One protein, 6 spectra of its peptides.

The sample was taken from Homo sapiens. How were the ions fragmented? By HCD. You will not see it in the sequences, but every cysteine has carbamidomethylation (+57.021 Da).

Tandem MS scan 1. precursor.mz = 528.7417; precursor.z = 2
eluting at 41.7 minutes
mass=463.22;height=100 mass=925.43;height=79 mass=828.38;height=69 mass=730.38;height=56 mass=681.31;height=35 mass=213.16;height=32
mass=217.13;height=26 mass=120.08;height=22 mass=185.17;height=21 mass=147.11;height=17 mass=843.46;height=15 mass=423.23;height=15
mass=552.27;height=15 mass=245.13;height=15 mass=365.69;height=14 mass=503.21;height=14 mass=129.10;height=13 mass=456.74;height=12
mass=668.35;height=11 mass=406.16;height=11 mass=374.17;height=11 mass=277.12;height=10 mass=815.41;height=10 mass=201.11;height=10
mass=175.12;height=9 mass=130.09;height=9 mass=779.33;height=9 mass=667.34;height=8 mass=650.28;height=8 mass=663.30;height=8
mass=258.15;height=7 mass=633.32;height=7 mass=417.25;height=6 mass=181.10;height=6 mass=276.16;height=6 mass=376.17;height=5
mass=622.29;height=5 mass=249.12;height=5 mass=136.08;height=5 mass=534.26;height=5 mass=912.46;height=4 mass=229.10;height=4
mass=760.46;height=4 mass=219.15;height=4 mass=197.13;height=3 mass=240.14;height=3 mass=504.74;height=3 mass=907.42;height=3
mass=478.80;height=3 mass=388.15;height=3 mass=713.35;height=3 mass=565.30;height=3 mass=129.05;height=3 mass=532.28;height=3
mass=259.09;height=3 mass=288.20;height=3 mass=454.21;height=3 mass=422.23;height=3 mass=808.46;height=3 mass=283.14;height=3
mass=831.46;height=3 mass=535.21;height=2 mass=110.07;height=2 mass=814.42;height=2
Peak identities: 147.11 (y1+ +K), 276.16 (y2+ +E), 423.23 (y3+ +F), 552.27 (y4+ +E), 681.31 (y5+ +E), 828.38 (y6+ +F), 925.43 (y7+ +P), 463.22 (y7++), 229.10 (b2+ +MP), 376.17 (b3+ +F), 129.10 (y1-H2O+), 130.09 (y1-NH3+), 258.15 (y2-H2O+), 534.26 (y4-H2O+), 663.30 (y5-H2O+), 907.42 (y7-H2O+), 454.21 (y7-H2O++), 201.11 (a2+), 217.13 (int. PF-CO), 245.13 (int. PF), 249.12 (int. FE-CO), 259.09 (int. EE), 277.12 (int. FE), 374.17 (int. PFE), 388.15 (int. FEE-H2O), 406.16 (int. FEE), 503.21 (int. PFEE), 535.21 (int. EEFE), 650.28 (int. PFEEF), 779.33 (int. PFEEFE), 120.08 (Imm-F)
Rank 1: MPFEEFEK
Chance of being right: 0.99

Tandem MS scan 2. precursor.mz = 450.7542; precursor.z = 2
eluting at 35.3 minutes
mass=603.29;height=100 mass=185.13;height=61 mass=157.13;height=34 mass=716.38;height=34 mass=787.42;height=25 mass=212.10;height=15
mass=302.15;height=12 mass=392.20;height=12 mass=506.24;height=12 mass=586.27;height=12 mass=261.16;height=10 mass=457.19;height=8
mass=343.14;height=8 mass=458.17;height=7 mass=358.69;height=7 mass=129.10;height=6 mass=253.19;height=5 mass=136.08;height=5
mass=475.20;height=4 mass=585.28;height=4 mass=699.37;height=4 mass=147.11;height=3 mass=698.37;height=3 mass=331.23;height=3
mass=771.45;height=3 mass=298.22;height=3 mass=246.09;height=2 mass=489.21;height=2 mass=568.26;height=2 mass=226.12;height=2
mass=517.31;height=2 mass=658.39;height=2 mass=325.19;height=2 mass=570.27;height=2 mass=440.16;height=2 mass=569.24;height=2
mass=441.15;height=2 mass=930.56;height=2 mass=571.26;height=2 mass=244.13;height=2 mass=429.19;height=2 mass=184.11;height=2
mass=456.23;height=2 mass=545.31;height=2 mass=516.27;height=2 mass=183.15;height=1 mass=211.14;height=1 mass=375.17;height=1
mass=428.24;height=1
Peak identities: 147.11 (y1+ +K), 261.16 (y2+ +N), 392.20 (y3+ +M), 506.24 (y4+ +N), 603.29 (y5+ +P), 302.15 (y5++), 716.38 (y6+ +L), 358.69 (y6++), 787.42 (y7+ +A), 185.13 (b2+ +IA), 298.22 (b3+ +L), 129.10 (y1-H2O+), 244.13 (y2-NH3+), 375.17 (y3-NH3+), 489.21 (y4-NH3+), 586.27 (y5-NH3+), 157.13 (a2+), 183.15 (int. LP-CO), 184.11 (int. PN-CO), 211.14 (int. LP), 212.10 (int. PN), 246.09 (int. NM), 325.19 (int. LPN), 343.14 (int. PNM), 456.23 (int. LPNM), 457.19 (int. PNMN)
Rank 1: IALPNMNK
Chance of being right: 0.99

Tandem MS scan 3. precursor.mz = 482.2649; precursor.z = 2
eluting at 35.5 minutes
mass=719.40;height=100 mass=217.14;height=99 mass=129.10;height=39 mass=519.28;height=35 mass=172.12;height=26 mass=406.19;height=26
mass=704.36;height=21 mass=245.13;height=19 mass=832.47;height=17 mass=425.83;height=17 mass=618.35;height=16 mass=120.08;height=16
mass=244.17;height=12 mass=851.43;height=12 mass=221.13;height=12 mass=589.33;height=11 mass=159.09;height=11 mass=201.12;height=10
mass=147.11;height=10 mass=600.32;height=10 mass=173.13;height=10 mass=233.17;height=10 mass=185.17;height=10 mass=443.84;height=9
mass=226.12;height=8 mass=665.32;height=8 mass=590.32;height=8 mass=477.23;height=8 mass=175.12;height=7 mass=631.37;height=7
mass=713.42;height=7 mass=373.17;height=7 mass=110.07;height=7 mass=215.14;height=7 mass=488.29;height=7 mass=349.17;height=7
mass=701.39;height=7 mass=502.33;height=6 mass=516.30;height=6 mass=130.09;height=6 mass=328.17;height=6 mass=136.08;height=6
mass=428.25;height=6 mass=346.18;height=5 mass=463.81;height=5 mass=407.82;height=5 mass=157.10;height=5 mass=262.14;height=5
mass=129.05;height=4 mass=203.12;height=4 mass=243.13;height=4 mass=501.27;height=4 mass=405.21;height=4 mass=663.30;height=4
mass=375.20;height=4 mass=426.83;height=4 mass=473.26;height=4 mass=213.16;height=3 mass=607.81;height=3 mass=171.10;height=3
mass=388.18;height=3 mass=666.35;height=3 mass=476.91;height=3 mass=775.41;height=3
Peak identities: 147.11 (y1+ +K), 262.14 (y2+ +D), 349.17 (y3+ +S), 406.19 (y4+ +G), 519.28 (y5+ +L), 618.35 (y6+ +V), 719.40 (y7+ +T), 245.13 (b2+ +MI), 346.18 (b3+ +T), 129.10 (y1-H2O+), 130.09 (y1-NH3+), 388.18 (y4-H2O+), 501.27 (y5-H2O+), 701.39 (y7-H2O+), 328.17 (b3-H2O+), 217.14 (a2+), 473.26 (prec-H2O++), 173.13 (int. TV-CO), 185.17 (int. VL-CO), 201.12 (int. TV), 213.16 (int. VL), 215.14 (int. IT), 373.17 (int. LGSD)
Rank 1: MITVLGSDK
Chance of being right: 0.99

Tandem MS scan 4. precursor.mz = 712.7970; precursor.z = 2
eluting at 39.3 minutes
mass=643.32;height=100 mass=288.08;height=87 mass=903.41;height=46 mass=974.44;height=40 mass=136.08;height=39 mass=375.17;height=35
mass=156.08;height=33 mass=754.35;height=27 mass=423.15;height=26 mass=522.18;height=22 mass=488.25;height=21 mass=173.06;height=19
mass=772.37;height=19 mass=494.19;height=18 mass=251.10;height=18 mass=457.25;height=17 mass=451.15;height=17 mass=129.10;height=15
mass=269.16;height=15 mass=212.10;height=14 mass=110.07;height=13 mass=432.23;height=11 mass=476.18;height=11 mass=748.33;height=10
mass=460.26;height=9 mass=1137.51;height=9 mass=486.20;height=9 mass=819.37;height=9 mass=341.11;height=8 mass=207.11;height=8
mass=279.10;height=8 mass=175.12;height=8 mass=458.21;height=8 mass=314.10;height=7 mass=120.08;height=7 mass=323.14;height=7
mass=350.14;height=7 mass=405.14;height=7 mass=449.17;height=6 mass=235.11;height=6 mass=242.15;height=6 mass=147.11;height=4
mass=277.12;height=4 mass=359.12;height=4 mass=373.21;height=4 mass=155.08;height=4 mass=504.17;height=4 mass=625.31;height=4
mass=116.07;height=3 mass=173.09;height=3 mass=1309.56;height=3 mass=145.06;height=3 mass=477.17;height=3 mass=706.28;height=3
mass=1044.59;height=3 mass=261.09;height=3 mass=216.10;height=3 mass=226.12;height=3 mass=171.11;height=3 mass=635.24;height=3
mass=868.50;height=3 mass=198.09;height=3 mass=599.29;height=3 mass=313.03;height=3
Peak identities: 156.08 (y1+ +H), 269.16 (y2+ +L), 432.23 (y3+ +Y), 643.32 (y5+ +PN), 772.37 (y6+ +E), 903.41 (y7+ +M), 974.44 (y8+ +A), 1137.51 (y9+ +Y), 1309.56 (y11+ +GD), 173.06 (b2+ +N[Deamidated]G), 288.08 (b3+ +D), 451.15 (b4+ +Y), 522.18 (b5+ +A), 754.35 (y6-H2O+), 504.17 (b5-H2O+), 145.06 (a2+), 423.15 (a4+), 494.19 (a5+), 207.11 (int. YA-CO), 212.10 (int. PN), 235.11 (int. YA), 251.10 (int. DY-CO), 261.09 (int. ME), 279.10 (int. DY), 350.14 (int. DYA), 375.17 (int. PNY), 488.25 (int. PNYL), 110.07 (Imm-H), 136.08 (Imm-Y)
Rank 1: N[Deamidated]GDYAMEPNYLH
Chance of being right: 0.99

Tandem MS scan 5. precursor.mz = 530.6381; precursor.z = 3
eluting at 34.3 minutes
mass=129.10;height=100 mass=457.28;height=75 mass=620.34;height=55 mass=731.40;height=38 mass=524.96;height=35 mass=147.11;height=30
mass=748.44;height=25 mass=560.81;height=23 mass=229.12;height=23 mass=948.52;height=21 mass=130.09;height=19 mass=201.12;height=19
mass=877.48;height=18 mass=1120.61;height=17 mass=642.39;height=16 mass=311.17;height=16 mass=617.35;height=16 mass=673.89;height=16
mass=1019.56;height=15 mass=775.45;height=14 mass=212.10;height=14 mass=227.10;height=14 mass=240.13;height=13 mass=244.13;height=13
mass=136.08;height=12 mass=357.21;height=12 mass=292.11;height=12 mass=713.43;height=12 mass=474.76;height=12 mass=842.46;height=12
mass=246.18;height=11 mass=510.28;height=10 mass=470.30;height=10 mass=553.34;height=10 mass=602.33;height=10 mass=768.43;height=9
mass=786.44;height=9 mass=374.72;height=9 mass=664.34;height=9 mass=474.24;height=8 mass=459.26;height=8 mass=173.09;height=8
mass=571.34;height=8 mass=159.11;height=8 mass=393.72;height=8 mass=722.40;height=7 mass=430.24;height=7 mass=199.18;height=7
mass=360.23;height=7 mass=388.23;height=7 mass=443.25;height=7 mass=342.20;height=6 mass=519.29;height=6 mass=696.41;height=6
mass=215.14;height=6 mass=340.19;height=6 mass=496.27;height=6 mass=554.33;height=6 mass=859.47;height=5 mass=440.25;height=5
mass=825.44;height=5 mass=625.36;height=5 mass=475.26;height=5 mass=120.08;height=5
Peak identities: 147.11 (y1+ +K), 246.18 (y2+ +V), 360.23 (y3+ +N), 457.28 (y4+ +P), 620.34 (y5+ +Y), 748.44 (y6+ +K), 374.72 (y6++), 877.48 (y7+ +E), 948.52 (y8+ +A), 474.76 (y8++), 1019.56 (y9+ +A), 510.28 (y9++), 1120.61 (y10+ +T), 560.81 (y10++), 617.35 (y11++ +L), 673.89 (y12++ +L), 731.40 (y13++ +D), 244.13 (b2+ +KD), 357.21 (b3+ +L), 470.30 (b4+ +L), 571.34 (b5+ +T), 642.39 (b6+ +A), 713.43 (b7+ +A), 842.46 (b8+ +E), 722.40 (b13++), 129.10 (y1-H2O+), 130.09 (y1-NH3+), 440.25 (y4-NH3+), 859.47 (y7-H2O+), 430.24 (y7-H2O++), 227.10 (b2-NH3+), 340.19 (b3-NH3+), 553.34 (b5-H2O+), 625.36 (b6-NH3+), 825.44 (b8-NH3+), 524.96 (prec-NH3+++), 173.09 (int. TA), 201.12 (int. DL-CO), 212.10 (int. PN), 215.14 (int. LT), 229.12 (int. DL), 311.17 (int. PNV), 342.20 (int. DLL), 443.25 (int. DLLT), 474.24 (int. YPNV), 136.08 (Imm-Y)
Rank 1: KDLLTAAEKYPNVK
Chance of being right: 0.99

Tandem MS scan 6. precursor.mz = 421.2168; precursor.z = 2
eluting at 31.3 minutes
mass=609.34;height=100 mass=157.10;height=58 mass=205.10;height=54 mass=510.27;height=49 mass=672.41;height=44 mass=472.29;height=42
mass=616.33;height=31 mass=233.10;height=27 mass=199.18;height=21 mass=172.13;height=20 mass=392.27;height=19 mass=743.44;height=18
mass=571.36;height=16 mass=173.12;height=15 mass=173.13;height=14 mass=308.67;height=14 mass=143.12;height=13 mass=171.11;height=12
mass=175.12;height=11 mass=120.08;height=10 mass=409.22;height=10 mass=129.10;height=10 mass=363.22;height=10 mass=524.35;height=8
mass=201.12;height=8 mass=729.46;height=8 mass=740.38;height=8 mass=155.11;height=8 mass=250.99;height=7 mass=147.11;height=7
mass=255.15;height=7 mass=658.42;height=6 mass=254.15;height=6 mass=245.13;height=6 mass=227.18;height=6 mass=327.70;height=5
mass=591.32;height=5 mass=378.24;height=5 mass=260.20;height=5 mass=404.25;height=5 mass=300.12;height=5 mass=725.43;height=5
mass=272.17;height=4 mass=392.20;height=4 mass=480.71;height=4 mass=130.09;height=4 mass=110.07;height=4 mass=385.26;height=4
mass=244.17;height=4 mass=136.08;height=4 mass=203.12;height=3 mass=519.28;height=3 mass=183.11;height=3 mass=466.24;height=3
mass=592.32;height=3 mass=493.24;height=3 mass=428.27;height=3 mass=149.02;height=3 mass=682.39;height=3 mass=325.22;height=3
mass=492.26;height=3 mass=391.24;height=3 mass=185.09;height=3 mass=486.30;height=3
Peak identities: 175.12 (y1+ +R), 409.22 (y3+ +FS), 510.27 (y4+ +T), 609.34 (y5+ +V), 740.38 (y6+ +M), 233.10 (b2+ +TM), 245.13 (y2-NH3+), 392.20 (y3-NH3+), 492.26 (y4-H2O+), 493.24 (y4-NH3+), 591.32 (y5-H2O+), 205.10 (a2+), 120.08 (Imm-F)
Rank 1: TMVTFSR
Chance of being right: 0.99

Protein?
Kynurenine 3-monooxygenase (KMO, O15229).

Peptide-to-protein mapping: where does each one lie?
KDLLTAAEKYPNVK (116-129), MITVLGSDK (145-153), NGDYAMEPNYLH (203-214), IALPNMNK (224-231), MPFEEFEK (239-246), TMVTFSR (399-405).

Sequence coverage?
covered=58; length=486 residues; coverage=12%